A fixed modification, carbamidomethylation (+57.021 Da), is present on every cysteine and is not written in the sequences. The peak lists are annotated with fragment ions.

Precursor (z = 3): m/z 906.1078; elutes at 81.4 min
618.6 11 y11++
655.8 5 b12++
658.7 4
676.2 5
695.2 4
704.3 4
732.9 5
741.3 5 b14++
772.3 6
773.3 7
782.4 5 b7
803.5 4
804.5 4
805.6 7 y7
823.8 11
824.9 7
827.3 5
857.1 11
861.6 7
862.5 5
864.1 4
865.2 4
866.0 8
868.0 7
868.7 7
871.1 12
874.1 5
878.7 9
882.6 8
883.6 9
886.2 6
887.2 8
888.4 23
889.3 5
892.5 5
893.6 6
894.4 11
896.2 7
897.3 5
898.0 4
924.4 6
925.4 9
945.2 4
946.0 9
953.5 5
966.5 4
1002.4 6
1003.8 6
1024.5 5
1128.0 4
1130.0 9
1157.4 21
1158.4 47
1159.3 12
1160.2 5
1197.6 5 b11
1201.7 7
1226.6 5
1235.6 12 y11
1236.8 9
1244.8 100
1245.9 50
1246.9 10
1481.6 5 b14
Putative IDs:
1) LMEGDHVGPFNLGNPGEFTMLELAK | 90%
Mods: none | Precursor mass error: -0.8 ppm | Cleavages seen: 5 of 24 | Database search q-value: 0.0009

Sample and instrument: Enzyme used for proteolysis: trypsin. Acquired with CID fragmentation. Fragment m/z values are accurate only to about 0.5.